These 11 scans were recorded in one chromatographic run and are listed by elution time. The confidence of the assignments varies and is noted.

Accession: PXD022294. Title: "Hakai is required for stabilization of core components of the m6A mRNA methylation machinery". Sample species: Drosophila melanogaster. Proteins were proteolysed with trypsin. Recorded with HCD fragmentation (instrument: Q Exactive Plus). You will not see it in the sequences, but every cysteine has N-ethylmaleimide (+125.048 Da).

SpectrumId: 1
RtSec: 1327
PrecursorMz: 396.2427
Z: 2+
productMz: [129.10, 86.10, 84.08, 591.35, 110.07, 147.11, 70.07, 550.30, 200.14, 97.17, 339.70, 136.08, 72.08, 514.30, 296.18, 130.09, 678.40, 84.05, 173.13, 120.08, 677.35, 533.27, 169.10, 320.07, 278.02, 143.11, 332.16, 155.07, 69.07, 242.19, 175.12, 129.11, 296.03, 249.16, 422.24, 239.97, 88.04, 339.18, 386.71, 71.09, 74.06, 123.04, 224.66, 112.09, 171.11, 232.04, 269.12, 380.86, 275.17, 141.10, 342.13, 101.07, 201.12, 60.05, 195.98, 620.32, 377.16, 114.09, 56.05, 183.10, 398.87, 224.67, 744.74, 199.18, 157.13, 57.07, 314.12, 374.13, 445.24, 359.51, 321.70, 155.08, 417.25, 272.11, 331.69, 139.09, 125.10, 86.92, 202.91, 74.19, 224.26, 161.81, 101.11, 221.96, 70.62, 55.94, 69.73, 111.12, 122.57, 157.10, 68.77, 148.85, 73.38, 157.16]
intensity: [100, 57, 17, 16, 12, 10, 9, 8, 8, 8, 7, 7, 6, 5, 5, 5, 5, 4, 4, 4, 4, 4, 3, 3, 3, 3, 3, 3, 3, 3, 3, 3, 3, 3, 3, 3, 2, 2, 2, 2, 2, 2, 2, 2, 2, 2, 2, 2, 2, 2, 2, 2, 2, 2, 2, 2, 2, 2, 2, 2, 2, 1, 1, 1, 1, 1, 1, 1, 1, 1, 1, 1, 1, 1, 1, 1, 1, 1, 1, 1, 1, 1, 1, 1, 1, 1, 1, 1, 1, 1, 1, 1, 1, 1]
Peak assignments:
147.11	y1
275.17	y3
422.24	y4
550.30	y5
678.40	y6
339.70	y6^2
242.19	b2
129.10	y1-H2O
130.09	y1-NH3
200.14	y2-H2O
201.12	y2-NH3
533.27	y5-NH3
84.05	immonium Q-NH3
84.08	immonium K-NH3
86.10	immonium L/I
101.07	immonium Q
101.11	immonium K
120.08	immonium F
Best match: IKQFGAK
Confidence in the match: 85%
Other candidates: none of these - 15%
Cleavages seen: 5 of 6
Taxon: Drosophila melanogaster

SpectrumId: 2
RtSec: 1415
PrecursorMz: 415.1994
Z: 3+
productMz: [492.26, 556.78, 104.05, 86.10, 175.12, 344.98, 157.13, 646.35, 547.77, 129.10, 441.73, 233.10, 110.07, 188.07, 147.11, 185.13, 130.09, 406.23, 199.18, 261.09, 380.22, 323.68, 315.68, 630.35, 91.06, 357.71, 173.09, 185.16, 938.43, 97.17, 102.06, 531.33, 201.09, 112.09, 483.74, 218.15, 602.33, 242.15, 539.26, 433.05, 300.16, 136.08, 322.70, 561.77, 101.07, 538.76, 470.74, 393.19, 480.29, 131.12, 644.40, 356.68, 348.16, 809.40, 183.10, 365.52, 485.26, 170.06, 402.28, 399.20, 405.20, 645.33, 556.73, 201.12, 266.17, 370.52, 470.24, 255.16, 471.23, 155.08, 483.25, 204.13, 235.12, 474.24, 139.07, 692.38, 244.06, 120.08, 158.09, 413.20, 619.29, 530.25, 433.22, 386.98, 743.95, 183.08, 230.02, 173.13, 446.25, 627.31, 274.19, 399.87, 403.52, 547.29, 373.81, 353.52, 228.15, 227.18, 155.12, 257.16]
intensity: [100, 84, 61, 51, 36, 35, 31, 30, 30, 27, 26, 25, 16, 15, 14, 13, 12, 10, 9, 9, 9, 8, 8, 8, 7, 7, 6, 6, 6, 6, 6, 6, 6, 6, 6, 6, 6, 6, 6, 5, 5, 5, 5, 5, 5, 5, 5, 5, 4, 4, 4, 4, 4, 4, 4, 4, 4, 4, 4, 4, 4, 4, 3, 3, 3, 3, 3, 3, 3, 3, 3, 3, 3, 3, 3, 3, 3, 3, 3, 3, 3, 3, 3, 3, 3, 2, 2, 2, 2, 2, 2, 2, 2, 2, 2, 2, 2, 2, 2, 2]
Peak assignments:
175.12	y1
446.25	y3
356.68	y5^2
441.73	y7^2
492.26	y8^2
556.78	y9^2
261.09	b2
158.09	y1-NH3
348.16	y5-NH3^2
433.22	y7-NH3^2
483.25	y8-H2O^2
483.74	y8-NH3^2
547.77	y9-H2O^2
233.10	a2
86.10	immonium L/I
102.06	immonium E
104.05	immonium M
110.07	immonium H
112.09	immonium R-NH3
Best match: METGLHERDR
Confidence in the match: 80%
Other candidates: none of these - 20%

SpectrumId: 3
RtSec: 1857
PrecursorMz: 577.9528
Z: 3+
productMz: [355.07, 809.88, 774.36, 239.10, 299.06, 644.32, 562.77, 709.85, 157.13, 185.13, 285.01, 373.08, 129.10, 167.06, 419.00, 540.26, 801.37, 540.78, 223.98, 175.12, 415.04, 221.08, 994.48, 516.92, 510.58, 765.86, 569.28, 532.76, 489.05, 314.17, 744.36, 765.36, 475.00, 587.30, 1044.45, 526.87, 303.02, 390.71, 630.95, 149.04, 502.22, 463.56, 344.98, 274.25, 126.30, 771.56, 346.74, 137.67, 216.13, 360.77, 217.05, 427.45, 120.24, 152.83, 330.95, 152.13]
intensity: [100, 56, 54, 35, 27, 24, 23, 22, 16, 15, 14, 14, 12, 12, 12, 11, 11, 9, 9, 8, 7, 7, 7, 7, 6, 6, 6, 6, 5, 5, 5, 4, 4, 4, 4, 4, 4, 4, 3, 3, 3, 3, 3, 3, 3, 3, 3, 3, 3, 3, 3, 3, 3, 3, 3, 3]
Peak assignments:
175.12	y1
587.30	y9^2
644.32	y10^2
709.85	y11^2
774.36	y12^2
809.88	y13^2
540.26	y13^3
185.13	b2
314.17	b3
765.36	y12-H2O^2
765.86	y12-NH3^2
801.37	y13-NH3^2
157.13	a2
Best match: IAEMNAQKEREQER
Confidence in the match: 90%
Cleavages seen: 6 of 13
Taxon: Drosophila melanogaster

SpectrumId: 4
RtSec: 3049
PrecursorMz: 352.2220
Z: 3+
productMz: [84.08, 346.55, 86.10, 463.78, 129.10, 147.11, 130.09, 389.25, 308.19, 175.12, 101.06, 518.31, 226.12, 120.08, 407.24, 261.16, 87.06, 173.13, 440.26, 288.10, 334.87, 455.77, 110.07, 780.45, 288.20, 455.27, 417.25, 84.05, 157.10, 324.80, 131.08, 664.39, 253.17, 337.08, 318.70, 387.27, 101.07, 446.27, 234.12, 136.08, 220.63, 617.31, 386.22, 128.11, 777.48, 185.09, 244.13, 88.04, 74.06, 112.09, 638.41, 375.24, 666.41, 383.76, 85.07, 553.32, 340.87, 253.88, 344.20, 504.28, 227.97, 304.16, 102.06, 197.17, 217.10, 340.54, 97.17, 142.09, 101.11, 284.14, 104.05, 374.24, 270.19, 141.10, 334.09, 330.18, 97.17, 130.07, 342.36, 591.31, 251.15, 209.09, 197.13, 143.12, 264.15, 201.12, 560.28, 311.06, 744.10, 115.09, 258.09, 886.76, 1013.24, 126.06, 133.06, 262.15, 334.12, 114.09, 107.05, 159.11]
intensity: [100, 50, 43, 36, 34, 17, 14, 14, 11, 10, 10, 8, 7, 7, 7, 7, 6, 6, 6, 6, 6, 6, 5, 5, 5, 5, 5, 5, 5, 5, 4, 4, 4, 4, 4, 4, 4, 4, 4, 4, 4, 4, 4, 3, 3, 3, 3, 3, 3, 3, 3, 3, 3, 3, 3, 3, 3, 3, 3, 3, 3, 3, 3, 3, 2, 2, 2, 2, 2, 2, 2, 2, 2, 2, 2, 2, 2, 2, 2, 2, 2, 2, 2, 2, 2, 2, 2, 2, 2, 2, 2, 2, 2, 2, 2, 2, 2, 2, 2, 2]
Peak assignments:
147.11	y1
74.06	y1^2
261.16	y2
131.08	y2^2
374.24	y3
407.24	y6^2
463.78	y7^2
129.10	y1-H2O
130.09	y1-NH3
244.13	y2-NH3
455.27	y7-NH3^2
664.39	b5-NH3
777.48	b6-NH3
446.27	b7-NH3^2
101.11	a1
346.55	prec-NH3^3
553.32	internal IRPW
84.08	immonium K-NH3
86.10	immonium L/I
87.06	immonium N
112.09	immonium R-NH3
455.77	y7-NH3^2 M+1
Best match: KIRPWINK
Confidence in the match: 70%
Other candidates: none of these - 30%

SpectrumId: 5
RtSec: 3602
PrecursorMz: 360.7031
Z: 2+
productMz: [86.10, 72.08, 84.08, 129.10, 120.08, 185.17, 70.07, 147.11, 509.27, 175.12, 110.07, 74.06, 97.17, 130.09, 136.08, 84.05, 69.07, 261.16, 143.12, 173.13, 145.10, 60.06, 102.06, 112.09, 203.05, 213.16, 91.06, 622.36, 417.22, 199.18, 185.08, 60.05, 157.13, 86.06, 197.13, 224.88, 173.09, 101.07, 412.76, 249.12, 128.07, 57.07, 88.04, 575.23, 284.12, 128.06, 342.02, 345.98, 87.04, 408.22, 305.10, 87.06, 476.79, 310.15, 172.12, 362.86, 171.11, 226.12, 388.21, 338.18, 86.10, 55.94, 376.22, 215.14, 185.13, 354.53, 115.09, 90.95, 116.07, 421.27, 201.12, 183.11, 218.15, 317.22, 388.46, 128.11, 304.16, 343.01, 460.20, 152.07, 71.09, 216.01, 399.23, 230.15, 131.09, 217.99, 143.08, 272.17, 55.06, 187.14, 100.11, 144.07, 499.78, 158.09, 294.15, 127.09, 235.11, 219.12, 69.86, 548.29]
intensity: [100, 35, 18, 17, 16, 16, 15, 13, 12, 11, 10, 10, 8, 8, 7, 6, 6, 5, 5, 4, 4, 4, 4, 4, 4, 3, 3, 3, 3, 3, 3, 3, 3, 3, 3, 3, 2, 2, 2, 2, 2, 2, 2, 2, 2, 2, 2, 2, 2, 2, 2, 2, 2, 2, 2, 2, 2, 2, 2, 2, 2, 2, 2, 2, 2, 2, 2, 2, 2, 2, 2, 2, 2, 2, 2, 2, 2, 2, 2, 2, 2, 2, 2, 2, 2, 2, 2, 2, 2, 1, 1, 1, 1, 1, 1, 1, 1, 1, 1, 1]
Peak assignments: nothing assigned
Best match: unassigned

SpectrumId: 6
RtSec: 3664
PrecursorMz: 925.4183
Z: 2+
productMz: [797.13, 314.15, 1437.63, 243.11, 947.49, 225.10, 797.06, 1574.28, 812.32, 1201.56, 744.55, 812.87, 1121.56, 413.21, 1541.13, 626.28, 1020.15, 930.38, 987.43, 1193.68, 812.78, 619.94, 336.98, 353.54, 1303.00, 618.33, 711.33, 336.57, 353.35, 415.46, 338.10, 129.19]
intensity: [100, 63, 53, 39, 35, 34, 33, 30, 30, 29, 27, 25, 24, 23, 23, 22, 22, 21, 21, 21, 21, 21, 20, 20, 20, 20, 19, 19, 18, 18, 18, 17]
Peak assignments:
1437.63	y13
243.11	b2
314.15	b3
413.21	b4
225.10	b2-H2O
Best match: NQAVPGTDGERDSNFDK
Confidence in the match: 60%
Other candidates: none of these - 40%

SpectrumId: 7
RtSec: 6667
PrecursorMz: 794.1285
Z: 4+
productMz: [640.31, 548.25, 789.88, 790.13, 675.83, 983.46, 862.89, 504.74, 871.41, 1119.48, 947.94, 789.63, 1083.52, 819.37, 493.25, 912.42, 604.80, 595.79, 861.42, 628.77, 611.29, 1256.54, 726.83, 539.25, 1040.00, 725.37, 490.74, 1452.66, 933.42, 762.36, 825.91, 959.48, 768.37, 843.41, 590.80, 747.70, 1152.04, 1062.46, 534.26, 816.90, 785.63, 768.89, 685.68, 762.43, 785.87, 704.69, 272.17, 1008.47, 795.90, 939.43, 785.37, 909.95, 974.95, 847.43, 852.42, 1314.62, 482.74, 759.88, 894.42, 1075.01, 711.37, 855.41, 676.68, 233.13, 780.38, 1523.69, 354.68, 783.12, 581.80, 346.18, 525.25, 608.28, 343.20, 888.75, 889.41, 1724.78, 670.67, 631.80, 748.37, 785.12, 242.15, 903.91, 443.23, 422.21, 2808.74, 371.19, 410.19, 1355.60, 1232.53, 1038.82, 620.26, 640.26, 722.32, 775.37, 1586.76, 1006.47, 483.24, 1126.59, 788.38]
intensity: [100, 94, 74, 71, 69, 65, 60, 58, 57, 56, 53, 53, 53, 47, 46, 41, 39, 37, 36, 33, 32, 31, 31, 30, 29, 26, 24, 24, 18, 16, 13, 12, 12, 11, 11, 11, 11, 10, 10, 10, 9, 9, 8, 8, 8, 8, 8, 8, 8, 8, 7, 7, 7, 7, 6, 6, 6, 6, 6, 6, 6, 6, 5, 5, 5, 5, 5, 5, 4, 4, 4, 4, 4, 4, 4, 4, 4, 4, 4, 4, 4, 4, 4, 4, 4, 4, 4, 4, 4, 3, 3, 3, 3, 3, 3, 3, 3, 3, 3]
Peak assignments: nothing assigned
Best match: none found

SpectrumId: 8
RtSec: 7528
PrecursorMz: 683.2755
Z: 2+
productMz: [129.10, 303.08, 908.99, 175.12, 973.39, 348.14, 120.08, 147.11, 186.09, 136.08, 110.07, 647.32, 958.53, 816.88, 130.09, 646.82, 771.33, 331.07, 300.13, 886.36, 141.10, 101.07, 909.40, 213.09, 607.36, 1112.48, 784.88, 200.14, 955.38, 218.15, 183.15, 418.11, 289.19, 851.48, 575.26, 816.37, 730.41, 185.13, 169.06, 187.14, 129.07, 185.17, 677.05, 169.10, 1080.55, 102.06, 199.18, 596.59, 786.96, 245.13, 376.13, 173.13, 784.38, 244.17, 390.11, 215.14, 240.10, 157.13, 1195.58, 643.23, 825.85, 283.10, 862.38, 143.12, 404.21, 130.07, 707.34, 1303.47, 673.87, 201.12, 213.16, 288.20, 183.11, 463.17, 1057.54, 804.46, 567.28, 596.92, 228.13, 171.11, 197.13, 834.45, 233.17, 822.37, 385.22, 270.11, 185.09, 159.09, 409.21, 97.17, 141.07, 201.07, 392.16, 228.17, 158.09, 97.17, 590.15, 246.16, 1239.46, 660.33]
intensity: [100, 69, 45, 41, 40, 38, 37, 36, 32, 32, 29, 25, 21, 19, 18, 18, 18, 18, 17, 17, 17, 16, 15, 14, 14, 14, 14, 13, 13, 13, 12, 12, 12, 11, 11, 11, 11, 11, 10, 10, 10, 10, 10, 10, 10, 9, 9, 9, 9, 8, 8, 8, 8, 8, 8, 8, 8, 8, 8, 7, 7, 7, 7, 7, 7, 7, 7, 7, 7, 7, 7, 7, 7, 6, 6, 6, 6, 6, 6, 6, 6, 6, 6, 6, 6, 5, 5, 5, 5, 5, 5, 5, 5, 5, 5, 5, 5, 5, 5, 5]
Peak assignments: nothing assigned
Best match: no confident match

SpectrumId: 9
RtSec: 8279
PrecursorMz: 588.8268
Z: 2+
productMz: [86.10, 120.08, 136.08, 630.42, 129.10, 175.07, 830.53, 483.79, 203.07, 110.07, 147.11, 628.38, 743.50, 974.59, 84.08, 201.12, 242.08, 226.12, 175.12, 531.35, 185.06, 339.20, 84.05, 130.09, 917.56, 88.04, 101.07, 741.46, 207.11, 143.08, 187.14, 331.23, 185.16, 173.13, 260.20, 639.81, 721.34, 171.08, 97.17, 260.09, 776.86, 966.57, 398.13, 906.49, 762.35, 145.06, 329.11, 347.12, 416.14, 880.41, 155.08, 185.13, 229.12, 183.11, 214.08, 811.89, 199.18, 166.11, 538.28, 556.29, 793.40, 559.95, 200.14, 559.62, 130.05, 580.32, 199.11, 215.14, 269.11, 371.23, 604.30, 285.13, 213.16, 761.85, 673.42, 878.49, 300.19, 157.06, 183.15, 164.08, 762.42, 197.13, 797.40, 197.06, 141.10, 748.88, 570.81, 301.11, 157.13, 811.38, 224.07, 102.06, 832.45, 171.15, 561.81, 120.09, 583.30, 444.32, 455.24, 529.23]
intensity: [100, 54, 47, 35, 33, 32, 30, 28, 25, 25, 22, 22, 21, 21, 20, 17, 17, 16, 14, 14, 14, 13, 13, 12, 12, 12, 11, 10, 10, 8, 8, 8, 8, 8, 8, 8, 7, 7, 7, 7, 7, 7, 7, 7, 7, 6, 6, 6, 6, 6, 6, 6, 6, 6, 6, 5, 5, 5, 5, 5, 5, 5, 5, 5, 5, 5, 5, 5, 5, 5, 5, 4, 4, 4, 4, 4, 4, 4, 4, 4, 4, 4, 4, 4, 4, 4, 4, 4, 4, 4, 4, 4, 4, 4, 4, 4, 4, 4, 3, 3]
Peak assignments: nothing assigned
Best match: none found

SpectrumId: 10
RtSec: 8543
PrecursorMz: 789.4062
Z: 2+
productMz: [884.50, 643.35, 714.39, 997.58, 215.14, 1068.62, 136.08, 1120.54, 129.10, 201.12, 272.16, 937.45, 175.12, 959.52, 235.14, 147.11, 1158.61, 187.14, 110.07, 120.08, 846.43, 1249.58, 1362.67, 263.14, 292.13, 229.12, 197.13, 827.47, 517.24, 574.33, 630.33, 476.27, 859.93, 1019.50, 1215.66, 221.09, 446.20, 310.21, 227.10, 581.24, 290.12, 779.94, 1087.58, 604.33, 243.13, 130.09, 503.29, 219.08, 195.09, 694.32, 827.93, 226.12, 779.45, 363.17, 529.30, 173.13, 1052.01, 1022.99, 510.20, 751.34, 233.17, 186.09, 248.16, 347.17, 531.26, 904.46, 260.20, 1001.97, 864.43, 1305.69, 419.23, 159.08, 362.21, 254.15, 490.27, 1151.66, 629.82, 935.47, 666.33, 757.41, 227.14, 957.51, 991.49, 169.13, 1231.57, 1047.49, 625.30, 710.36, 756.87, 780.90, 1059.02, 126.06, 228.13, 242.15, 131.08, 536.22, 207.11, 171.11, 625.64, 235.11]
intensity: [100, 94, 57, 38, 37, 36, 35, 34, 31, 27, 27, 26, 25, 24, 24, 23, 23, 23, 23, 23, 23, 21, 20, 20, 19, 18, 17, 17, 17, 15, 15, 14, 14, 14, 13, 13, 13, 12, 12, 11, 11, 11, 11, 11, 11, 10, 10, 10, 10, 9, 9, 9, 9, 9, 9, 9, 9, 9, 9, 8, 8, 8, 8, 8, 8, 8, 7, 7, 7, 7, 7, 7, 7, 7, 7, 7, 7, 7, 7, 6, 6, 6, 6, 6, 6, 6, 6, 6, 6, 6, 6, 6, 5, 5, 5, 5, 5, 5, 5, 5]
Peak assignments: nothing assigned
Best match: no peptide assigned
Several fragments fit a peptide of similar m/z: ITLETDDDVVSEIK (2+), giving y1 147.11, b2 215.14, y2 260.20, y4 476.27, y8 904.46, y10 1120.54, y11 1249.58, y12 1362.67

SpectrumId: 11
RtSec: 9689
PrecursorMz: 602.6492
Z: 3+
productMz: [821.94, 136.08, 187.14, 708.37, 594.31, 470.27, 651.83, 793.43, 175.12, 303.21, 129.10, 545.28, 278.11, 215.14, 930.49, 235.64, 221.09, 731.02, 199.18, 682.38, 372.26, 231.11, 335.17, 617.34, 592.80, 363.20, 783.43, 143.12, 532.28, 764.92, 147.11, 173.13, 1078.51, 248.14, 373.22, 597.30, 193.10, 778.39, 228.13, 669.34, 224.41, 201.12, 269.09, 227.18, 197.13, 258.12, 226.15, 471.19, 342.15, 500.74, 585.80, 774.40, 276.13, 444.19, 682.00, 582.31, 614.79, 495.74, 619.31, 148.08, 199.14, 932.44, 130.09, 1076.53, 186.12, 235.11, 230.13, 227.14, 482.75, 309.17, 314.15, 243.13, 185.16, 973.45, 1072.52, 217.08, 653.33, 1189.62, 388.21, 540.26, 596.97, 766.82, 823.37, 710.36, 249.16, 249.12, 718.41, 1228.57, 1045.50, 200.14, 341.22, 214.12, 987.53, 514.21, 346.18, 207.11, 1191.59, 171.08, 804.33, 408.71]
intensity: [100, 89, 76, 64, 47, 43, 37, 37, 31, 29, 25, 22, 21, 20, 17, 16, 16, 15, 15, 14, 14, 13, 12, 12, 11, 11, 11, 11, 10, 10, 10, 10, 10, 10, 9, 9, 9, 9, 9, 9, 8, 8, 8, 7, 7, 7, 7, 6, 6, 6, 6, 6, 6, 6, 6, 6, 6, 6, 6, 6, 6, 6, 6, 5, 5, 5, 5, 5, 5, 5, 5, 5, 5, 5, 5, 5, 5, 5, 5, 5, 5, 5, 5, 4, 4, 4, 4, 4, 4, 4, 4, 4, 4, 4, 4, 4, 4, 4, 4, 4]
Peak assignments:
175.12	y1
774.40	y5
495.74	y7^2
545.28	y8^2
651.83	y10^2
708.37	y11^2
764.92	y12^2
793.43	y13^2
821.94	y14^2
221.09	b2
278.11	b3
973.45	y7-NH3
1072.52	y8-NH3
585.80	y9-H2O^2
193.10	a2
596.97	prec-NH3^3
228.13	internal GGL
341.22	internal LLN
136.08	immonium Y
597.30	prec-NH3^3 M+1
Best match: YGGLLNVVTDEQWRR
Confidence in the match: 99%
Cleavages seen: 9 of 14
Apparently also in the isolation window: TLFSTHYHNLIDFFHNDKR (4+), giving b2 215.14, y2 303.21, y4 532.28, y5 669.34, y8 1078.51, y9 1191.59